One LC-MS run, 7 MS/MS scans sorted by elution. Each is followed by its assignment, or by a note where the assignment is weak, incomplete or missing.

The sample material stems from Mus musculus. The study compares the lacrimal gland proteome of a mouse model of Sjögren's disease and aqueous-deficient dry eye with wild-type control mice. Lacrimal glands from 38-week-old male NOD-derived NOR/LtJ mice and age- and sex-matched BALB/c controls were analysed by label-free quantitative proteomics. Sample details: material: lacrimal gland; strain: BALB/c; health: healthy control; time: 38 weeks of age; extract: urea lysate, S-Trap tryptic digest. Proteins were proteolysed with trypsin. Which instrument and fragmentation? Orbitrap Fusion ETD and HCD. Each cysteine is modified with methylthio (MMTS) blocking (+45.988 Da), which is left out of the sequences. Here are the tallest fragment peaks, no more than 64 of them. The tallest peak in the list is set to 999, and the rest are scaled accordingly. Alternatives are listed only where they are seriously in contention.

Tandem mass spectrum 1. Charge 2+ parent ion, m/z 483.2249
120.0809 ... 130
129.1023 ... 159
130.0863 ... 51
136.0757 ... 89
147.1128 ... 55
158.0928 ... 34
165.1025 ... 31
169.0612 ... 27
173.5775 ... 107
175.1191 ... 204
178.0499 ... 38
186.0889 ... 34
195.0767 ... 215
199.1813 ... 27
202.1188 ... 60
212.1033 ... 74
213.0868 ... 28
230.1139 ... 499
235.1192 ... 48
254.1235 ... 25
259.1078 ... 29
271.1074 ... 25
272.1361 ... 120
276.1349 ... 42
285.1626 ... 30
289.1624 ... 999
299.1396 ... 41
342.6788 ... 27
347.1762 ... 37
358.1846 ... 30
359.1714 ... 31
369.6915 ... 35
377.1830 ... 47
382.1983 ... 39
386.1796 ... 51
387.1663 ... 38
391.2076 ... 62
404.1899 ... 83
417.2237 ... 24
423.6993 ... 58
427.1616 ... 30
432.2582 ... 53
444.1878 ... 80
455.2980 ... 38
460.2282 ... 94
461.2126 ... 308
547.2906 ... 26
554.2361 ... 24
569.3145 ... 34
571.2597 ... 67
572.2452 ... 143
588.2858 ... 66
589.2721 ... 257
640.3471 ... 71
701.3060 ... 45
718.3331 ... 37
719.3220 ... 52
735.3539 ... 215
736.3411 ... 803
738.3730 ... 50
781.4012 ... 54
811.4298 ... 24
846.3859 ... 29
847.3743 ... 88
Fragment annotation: y1 +R (175.1191) | y2 +N (289.1624) | y3 +N[+0.9840] (404.1899) | y4 +G (461.2126) | y5 +Q (589.2721) | y6 +F (736.3411) | b2 +TQ (230.1139) | b3 +F (377.1830) | y1-NH3 (158.0928) | y2-NH3 (272.1361) | y3-H2O (386.1796) | y3-NH3 (387.1663) | y4-NH3 (444.1878) | y5-NH3 (572.2452) | y7-NH3 (847.3743) | b2-H2O (212.1033) | b2-NH3 (213.0868) | b3-H2O (359.1714) | a2 (202.1188) | internal QG (186.0889) | internal QF (276.1349) | immonium F (120.0809)
Proposed sequence: TQFQGN[+0.9840]NR
P(correct): 98%
Elemental formula: C39H60N14O15; Calculated monoisotopic mass: 964.4363 Da; Organism: Mus musculus; Residues whose order the peaks leave open: T1-Q2

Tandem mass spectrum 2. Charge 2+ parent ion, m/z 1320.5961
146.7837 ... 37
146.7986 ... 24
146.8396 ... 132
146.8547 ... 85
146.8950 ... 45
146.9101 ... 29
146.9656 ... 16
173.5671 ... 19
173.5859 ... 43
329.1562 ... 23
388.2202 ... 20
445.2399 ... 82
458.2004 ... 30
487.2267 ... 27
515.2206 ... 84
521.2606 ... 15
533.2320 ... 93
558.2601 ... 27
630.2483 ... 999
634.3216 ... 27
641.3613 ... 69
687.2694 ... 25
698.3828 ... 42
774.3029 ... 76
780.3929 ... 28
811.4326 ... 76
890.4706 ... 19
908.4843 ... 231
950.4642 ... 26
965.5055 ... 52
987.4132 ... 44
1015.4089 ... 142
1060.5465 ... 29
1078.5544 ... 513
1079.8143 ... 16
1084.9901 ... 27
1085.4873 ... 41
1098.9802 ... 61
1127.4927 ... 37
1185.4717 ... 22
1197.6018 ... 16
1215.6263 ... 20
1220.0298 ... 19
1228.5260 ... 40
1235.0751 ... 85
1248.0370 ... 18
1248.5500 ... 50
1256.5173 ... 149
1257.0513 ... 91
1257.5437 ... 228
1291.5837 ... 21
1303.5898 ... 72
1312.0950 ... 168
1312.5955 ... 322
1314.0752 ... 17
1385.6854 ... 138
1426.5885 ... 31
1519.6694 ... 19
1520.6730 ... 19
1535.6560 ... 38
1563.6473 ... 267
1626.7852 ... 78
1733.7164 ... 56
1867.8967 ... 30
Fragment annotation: y4 (388.2202) | y5 +G (445.2399) | y7 +PV (641.3613) | y8 +G (698.3828) | y9 +P[+15.9949] (811.4326) | y10 +P (908.4843) | y11 +G (965.5055) | y12 +P[+15.9949] (1078.5544) | y15 +P[+15.9949]GH (1385.6854) | y18 +P[+15.9949]GA (1626.7852) | y21 +P[+15.9949]GA (1867.8967) | b3 +GDR (329.1562) | b5 +GE (515.2206) | y10-H2O (890.4706) | y12-H2O (1060.5465) | y13-H2O (1197.6018) | a5 (487.2267) | parent-NH3^2 (1312.0950) | internal DRGE (458.2004) | parent-NH3^2 M+1 (1312.5955)
Proposed sequence: GDRGENGSP[+15.9949]GAP[+15.9949]GAP[+15.9949]GHP[+15.9949]GPP[+15.9949]GPVGPSGK
P(correct): 70%

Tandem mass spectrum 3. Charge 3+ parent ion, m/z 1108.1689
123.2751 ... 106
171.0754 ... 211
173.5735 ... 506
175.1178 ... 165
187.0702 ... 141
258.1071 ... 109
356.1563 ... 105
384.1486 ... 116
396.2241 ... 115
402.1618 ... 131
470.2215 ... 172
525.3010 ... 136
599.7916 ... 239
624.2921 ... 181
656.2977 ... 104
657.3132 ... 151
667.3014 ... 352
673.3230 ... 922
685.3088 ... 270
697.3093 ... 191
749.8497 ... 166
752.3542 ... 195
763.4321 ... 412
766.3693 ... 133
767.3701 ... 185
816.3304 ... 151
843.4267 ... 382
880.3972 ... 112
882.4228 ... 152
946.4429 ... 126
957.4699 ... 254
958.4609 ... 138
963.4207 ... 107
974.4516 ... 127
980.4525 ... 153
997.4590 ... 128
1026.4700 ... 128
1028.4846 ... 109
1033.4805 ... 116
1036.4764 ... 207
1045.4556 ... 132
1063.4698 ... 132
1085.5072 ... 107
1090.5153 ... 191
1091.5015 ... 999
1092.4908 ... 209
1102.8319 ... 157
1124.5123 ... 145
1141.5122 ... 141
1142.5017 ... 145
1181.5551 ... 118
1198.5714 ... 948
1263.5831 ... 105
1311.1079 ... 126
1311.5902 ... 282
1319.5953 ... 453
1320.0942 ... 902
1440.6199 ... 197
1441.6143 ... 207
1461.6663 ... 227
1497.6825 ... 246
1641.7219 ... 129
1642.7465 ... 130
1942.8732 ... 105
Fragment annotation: y1 +R (175.1178) | y7 (673.3230) | y9 +GL (843.4267) | y10 +N (957.4699) | y13 +P[+15.9949]GA (1198.5714) | y13^2 (599.7916) | y16 +P[+15.9949]GE (1497.6825) | y18 +GS (1641.7219) | y28^2 (1319.5953) | b2 +GE (187.0702) | b3 +A (258.1071) | b5 +GS (402.1618) | b8 +P[+15.9949]GI (685.3088) | y7-NH3 (656.2977) | y13-NH3 (1181.5551) | b5-H2O (384.1486) | b8-H2O (667.3014) | a8 (657.3132) | internal P[+15.9949]GAN (356.1563) | internal P[+15.9949]GPK (396.2241) | y28^2 M+1 (1320.0942)
Proposed sequence: GEAGSP[+15.9949]GIP[+15.9949]GPKGEDGKDGSP[+15.9949]GEP[+15.9949]GANGLP[+15.9949]GAAGER
P(correct): 35%

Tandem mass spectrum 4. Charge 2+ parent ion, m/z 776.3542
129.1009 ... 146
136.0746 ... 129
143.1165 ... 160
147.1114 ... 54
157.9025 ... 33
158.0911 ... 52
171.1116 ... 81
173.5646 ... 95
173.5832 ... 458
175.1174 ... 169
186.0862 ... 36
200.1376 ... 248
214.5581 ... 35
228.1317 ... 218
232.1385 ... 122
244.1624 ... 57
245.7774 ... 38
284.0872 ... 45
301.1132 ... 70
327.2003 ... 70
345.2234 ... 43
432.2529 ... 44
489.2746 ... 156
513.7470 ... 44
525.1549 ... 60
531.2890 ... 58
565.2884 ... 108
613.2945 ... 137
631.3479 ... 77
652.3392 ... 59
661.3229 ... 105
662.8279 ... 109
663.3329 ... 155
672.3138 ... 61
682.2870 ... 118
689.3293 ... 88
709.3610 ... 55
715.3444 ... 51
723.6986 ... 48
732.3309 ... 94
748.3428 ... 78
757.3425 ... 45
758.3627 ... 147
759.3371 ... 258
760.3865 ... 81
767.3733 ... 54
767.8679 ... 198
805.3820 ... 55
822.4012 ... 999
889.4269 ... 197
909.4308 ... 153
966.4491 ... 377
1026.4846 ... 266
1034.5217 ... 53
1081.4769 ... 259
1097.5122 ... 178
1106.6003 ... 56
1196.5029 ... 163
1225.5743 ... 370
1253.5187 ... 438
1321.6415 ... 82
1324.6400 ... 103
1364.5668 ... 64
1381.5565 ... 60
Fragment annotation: y1 +R (175.1174) | y2 +G (232.1385) | y3 +I (345.2234) | y4 +S (432.2529) | y5 +G (489.2746) | y6 +Y (652.3392) | y7 +G (709.3610) | y8 +P[+15.9949] (822.4012) | y9 +S (909.4308) | y10 +G (966.4491) | y11 +D (1081.4769) | y12 +D (1196.5029) | y13 +G (1253.5187) | b2 +GL (171.1116) | y1-NH3 (158.0911) | y8-NH3 (805.3820) | y14-NH3 (1364.5668) | y14-H2O^2 (682.2870) | a2 (143.1165) | internal QG (186.0862) | internal QGD (301.1132) | immonium Y (136.0746)
Proposed sequence: GLQGDDGSP[+15.9949]GYGSIGR
P(correct): 90%
Elemental formula: C63H98N20O26; Calculated monoisotopic mass: 1550.6961 Da; Organism: Mus musculus; Residues whose order the peaks leave open: G1-L2

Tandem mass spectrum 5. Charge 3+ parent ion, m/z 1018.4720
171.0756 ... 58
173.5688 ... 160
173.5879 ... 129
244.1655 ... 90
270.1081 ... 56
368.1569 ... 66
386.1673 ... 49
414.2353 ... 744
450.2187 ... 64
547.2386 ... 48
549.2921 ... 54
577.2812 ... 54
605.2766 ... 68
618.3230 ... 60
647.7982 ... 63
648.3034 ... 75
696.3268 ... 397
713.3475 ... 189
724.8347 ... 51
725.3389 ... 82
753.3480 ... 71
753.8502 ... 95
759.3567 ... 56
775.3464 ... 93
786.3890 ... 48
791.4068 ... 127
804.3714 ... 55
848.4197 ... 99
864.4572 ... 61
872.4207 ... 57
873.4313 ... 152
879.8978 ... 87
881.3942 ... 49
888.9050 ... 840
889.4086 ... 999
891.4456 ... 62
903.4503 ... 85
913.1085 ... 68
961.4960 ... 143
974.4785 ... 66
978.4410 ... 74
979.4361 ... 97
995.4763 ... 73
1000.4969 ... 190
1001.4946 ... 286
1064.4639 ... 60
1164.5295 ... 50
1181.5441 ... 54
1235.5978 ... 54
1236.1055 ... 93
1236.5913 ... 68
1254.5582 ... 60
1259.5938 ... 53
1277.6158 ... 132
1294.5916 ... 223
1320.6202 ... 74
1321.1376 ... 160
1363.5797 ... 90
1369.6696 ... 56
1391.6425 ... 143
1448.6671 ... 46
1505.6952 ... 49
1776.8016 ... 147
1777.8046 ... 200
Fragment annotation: none
Proposed sequence: not identified

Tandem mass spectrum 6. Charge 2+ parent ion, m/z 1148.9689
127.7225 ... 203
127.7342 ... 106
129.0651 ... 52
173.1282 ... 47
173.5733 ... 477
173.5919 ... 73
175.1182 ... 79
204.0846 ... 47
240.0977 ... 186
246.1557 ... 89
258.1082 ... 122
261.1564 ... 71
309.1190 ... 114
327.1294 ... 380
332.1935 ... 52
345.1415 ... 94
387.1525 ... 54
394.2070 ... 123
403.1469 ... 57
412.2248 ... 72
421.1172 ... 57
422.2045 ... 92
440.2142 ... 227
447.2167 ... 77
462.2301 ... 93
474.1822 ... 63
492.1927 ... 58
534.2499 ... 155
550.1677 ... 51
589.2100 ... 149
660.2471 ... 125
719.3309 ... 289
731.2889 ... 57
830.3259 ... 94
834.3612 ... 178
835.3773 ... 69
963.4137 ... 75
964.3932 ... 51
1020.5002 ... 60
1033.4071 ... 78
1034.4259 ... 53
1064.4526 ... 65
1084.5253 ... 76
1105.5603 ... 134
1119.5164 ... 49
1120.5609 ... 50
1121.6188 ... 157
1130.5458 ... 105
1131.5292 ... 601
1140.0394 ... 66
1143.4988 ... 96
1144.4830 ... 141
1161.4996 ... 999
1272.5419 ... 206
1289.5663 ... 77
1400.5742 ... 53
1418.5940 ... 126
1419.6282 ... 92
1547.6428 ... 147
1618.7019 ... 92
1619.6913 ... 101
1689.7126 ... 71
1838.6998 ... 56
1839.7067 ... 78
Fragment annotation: y2 +NK (261.1564) | y3 +A (332.1935) | y4 +D (447.2167) | y5 +S (534.2499) | y7 +GQ (719.3309) | y8 +D (834.3612) | y9 +E (963.4137) | y10 +T (1064.4526) | y11 +P (1161.4996) | y12 +Q (1289.5663) | y13 +E (1418.5940) | y14 +E (1547.6428) | y15 +A (1618.7019) | y16 +A (1689.7126) | y17 +C (1838.6998) | b2 +EQ (258.1082) | b3 +S (345.1415) | y11-H2O (1143.4988) | y11-NH3 (1144.4830) | y12-NH3 (1272.5419) | y13-H2O (1400.5742) | b2-H2O (240.0977) | b3-H2O (327.1294) | b4-H2O (440.2142) | b5-H2O (589.2100) | b6-H2O (660.2471) | b7-H2O (731.2889) | internal EEQ (387.1525) | internal TEDG (403.1469) | internal CAAE (421.1172) | y17 M+1 (1839.7067)
Proposed sequence: EQSICAAEEQPTEDGQSDANK isolated at M+1
P(correct): 99%
Elemental formula: C89H142N26O41S2; Calculated monoisotopic mass: 2294.9267 Da; Organism: Mus musculus; Residues whose order the peaks leave open: E1-Q2, G15-Q16, N20-K21

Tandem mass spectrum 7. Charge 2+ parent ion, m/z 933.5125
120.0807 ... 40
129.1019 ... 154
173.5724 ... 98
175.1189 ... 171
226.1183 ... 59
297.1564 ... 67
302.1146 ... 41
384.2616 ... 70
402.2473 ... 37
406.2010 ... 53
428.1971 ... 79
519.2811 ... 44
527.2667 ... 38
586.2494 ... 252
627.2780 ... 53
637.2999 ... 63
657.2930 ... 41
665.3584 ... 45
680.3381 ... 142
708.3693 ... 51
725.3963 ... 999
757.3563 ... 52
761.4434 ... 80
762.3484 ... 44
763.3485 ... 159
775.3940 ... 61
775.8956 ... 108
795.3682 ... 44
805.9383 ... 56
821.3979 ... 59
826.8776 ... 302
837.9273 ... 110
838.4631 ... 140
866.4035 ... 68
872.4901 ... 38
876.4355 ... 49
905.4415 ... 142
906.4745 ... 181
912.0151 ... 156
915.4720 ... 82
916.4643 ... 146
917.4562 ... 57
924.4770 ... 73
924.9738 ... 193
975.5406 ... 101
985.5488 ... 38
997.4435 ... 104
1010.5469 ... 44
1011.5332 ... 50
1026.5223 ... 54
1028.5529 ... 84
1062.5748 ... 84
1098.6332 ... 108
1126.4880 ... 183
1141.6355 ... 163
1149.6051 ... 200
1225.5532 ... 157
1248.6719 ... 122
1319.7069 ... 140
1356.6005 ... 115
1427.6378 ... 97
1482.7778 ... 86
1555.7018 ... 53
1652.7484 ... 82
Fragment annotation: y1 +R (175.1189) | y3 +NI (402.2473) | y6 +PPE (725.3963) | y8 +HI (975.5406) | y9 +S (1062.5748) | y10 +S (1149.6051) | y11 +V (1248.6719) | y12 +A (1319.7069) | y13 +Y (1482.7778) | y14^2 +K (805.9383) | b3 +[+43.0058]-LVK (384.2616) | b9 (1028.5529) | b10 +I (1141.6355) | y6-NH3 (708.3693) | b9-H2O (1010.5469) | b9-NH3 (1011.5332) | a1 (129.1019)
Proposed sequence: [+43.0058]-LVKYAVSSHIPPENIR
P(correct): 85%
Elemental formula: C84H136N24O24; Calculated monoisotopic mass: 1865.0159 Da; Organism: Mus musculus; Residues whose order the peaks leave open: L1-V2, P11-E13, N14-I15